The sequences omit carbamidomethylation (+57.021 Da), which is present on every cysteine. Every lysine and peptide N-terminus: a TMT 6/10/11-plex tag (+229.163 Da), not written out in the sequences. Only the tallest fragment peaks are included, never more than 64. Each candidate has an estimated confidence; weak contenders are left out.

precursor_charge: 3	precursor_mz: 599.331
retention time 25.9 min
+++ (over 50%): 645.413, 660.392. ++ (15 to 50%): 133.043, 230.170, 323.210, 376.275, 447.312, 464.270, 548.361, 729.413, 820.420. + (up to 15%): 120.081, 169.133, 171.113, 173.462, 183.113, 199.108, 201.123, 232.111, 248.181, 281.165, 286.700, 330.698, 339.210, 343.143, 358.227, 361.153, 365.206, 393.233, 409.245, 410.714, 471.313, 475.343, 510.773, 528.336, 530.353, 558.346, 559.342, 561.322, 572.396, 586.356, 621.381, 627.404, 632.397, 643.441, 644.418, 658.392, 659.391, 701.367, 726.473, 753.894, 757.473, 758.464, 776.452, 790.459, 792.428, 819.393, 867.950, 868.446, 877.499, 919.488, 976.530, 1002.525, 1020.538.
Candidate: YAPVCVTMPTAK
Confidence in the match: firm, 99%
Other candidates: -
Explained intensity: 74%; Cleavages seen: 11 of 11; Protein match: Photosystem II 5 kDa protein, chloroplastic (AXX17_At1g45600, A0A178WMH6); Taxon: Arabidopsis thaliana; Stretches of unproven order: none
Peak annotations:
645.413,y4
660.392,b4
820.420,b5
464.270,b2
376.275,y1
548.361,y3
447.312,y2
133.043,C(cam) immonium
230.170,cleaved tag
323.210,y4++
343.143,CVT-H2O internal
1002.525,b7-H2O
1020.538,b7
627.404,y4-H2O
919.488,b6
776.452,y5
632.397,a4
877.499,y6
393.233,b1
561.322,b3
201.123,VT internal
361.153,CVT internal
792.428,a5
199.108,PT internal
171.113,PT-CO internal
183.113,VT-H2O internal
530.353,y3-H2O

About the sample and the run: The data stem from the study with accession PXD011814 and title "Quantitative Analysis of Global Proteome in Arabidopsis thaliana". Sample from Arabidopsis thaliana. The sample: material: seedling. Cleavage enzyme: trypsin. MS2 spectra: HCD, acquired on Q Exactive.